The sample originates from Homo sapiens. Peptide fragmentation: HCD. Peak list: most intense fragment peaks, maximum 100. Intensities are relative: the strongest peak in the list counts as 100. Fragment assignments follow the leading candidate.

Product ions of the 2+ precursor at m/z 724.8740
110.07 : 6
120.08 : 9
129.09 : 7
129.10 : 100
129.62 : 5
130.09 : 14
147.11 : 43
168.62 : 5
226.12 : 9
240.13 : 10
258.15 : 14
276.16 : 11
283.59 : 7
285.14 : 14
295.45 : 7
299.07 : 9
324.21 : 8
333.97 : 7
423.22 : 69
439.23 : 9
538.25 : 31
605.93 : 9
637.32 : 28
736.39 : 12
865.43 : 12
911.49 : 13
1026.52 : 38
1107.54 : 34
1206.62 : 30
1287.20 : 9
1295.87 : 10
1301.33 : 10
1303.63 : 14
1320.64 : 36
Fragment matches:
ion	m/z
y1-18	129.10
y3	423.22
y1	147.11
b9	1026.52
y11	1320.64
y9	1107.54
y4	538.25
y10	1206.62
y5	637.32
y2-18	258.15
y11-17	1303.63
y1-17	130.09
b8	911.49
y7	865.43
y6	736.39
y2	276.16
b4-17	439.23
b2-17	226.12
imm F	120.08
b3-18	324.21
Top candidate: KNVNQEVVDFEK
Confidence: confident
PTMs: none; Molecular formula: C63H101N17O22; Precursor mass error: +1.9 ppm; Source protein: Protein HTATIP2 (HTATIP2, Q9BUP3)